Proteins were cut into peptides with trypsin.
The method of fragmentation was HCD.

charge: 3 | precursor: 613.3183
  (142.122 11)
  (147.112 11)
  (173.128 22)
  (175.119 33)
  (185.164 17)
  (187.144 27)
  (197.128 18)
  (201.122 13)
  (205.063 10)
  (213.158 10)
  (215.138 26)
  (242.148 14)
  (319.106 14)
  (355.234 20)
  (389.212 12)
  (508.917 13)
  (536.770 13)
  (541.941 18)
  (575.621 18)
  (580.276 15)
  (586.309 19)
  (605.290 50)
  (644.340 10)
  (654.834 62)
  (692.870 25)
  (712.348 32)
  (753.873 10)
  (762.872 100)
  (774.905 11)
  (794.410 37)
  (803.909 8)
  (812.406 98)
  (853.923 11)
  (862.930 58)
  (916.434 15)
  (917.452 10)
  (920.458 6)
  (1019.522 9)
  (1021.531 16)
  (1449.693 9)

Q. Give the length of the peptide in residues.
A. Number of residues: 16.

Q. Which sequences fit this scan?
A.
#1 LTVTDHVRPVDSEVDR [0.99]

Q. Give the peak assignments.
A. int. TV-CO 173.128; y1 175.119; a2 187.144; b2-H2O 197.128; int. TV 201.122; b2 215.138; y3 389.212; y13 3+ 508.917; y9 2+ 536.770; y14 3+ 541.941; y15 3+ 575.621; y10 2+ 586.309; y5 605.290; y11 2+ 654.834; y12 2+ 712.348; y13-H2O 2+ 753.873; y13 2+ 762.872; b14 2+ 774.905; y14 2+ 812.406; y15-H2O 2+ 853.923; y15 2+ 862.930; y8 916.434
Likely co-fragmented peptide: GM[Oxidation]NITIC[Carbamidomethyl]TTAK/2 at m/z 613.30, with y1 147.112; b2 205.063; b3 319.106; y5 580.276; y7 794.410; y9 1021.531